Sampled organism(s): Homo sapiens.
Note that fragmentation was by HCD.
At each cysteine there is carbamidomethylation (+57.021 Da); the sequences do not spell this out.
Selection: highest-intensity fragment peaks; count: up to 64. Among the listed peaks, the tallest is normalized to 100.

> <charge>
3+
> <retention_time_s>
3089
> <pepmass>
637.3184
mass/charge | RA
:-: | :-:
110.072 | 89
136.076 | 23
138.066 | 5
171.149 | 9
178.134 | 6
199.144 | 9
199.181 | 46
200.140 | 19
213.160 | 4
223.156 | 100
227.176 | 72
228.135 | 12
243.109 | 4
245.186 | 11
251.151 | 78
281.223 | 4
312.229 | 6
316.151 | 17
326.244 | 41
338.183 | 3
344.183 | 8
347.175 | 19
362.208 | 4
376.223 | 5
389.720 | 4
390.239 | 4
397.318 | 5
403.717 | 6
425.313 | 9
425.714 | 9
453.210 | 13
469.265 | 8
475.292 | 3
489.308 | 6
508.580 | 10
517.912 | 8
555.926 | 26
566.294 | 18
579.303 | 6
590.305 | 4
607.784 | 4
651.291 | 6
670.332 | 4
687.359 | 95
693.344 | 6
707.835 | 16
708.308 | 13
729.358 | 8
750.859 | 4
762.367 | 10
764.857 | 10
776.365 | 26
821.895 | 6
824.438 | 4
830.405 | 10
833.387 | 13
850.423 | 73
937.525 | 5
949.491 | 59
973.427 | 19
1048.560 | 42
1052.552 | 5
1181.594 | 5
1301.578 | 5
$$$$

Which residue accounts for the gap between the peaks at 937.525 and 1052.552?
That is a gap of 115.027, so it matches aspartate (D) (residue mass 115.027).

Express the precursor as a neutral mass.
1908.933 Da, which is the difference m/z − 1.00728 multiplied by 3.

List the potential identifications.
HISDLYEDLRDGHNLI, very high

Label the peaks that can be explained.
110.07 is immonium H, 136.08 is immonium Y, 223.16 is a2, 227.18 is y2-H2O, 245.19 is y2, 251.15 is b2, 316.15 is int ISD, 338.18 is b3, 403.72 is y7-H2O 2+, 453.21 is b4, 469.27 is y8 2+, 566.29 is b5, 707.84 is b12 2+, 729.36 is b6, 776.37 is b13 2+, 821.90 is y14-NH3 2+, 824.44 is y7, 830.41 is y14 2+, 833.39 is b14 2+, 937.53 is y8, 973.43 is b8, 1052.55 is y9, 1181.59 is y10

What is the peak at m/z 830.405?
m/z 830.405 is assigned as y14 2+, that is, the last 14 residues (SDLYEDLRDGHNLI), charge 2+.

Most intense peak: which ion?
Identity of m/z 223.156: a2 - the first 2 residues (HI), charge 1+, minus CO.

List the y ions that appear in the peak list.
y2, y7, y8, y9, y10 and y14.